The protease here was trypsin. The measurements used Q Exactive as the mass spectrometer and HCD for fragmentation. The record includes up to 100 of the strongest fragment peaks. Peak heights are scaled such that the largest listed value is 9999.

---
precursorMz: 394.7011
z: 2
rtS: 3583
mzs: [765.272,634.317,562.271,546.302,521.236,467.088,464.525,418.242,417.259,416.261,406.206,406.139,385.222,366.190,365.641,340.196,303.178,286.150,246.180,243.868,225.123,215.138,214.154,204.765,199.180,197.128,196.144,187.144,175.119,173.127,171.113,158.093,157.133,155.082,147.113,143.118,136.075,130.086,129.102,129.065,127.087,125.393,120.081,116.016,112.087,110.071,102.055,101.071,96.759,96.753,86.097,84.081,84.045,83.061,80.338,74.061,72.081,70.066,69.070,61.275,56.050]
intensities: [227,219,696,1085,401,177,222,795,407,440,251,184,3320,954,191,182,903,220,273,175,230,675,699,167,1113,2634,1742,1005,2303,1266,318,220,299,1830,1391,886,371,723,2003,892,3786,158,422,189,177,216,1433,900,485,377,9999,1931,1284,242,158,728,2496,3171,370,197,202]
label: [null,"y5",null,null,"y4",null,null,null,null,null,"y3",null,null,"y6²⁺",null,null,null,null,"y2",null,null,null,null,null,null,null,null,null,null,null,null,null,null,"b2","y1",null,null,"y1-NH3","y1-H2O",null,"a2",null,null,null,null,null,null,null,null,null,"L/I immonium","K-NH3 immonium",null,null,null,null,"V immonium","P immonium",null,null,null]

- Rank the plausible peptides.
  * GPIDC[+57.0215]VK (0.99)

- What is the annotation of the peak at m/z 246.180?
  For m/z 246.180, the assignment is y2: the last 2 residues (VK), charge 1+.

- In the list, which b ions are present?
  b2.

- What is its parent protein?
  Citrate transport protein (TRIADDRAFT_54013, B3RQV6, Trichoplax adhaerens), residues 90 to 96.

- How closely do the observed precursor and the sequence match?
  Theory gives m/z 394.7022; the error is then -2.8 ppm.